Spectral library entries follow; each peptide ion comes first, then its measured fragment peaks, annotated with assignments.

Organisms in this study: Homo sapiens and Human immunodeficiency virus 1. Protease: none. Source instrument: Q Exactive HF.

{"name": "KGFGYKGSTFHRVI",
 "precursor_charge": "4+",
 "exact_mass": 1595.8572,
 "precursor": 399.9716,
 "moz": [120.081, 122.081, 129.102, 136.075, 169.097, 177.102, 205.097, 228.098, 321.913, 339.904, 373.186, 387.271, 397.186, 411.245, 508.255, 524.330, 536.249, 553.276, 671.397, 680.808, 754.434, 772.445, 785.403, 803.414, 873.422, 898.486, 916.498, 931.508, 1004.457, 1027.563, 1028.518, 1044.592, 1151.592, 1264.677, 1349.673, 1355.681, 1411.745, 1466.750, 1468.765, 1579.834],
 "height": [86, 6, 82, 38, 10, 33, 7, 5, 16, 7, 21, 30, 5, 15, 15, 97, 8, 9, 34, 11, 6, 17, 6, 15, 8, 11, 68, 6, 7, 16, 6, 33, 11, 51, 7, 21, 18, 65, 51, 100],
 "annotation": ["F immonium", "", "", "Y immonium", "b2-NH3", "internal-GF-CO", "internal-GF", "", "", "", "b4-NH3", "y3", "", "", "", "y4", "b5-NH3", "b5", "y5", "", "y6-H2O", "y6", "", "", "", "y8-H2O", "y8", "", "", "y9-NH3", "", "y9", "", "y11", "b12-NH3", "", "y12", "", "y13", ""]}
How sure: almost certain, 99%

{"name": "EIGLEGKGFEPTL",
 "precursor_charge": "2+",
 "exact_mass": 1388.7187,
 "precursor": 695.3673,
 "moz": [101.071, 102.055, 110.071, 118.086, 120.081, 129.102, 132.102, 136.076, 140.118, 143.118, 166.086, 171.113, 174.059, 189.123, 199.108, 200.139, 215.139, 228.134, 233.149, 243.134, 300.155, 330.202, 367.234, 519.256, 741.946, 798.966, 818.404, 843.457, 848.451, 950.013, 977.495, 985.531, 1042.516, 1060.528, 1147.600, 1383.812, 1539.905, 1633.938, 1667.961, 1784.971],
 "height": [21, 31, 55, 56, 89, 100, 15, 68, 16, 17, 16, 21, 15, 21, 24, 19, 65, 33, 19, 22, 21, 70, 15, 15, 16, 22, 25, 59, 26, 81, 22, 46, 20, 23, 23, 18, 16, 20, 27, 44],
 "annotation": ["", "a1", "", "", "F immonium", "", "y1", "", "", "", "", "", "", "", "", "", "a2", "", "y2", "b2", "b3", "y3", "", "", "", "", "", "", "y8", "", "y9", "", "b10-H2O", "b10", "y11", "", "", "", "", ""]}
How sure: almost certain, 99%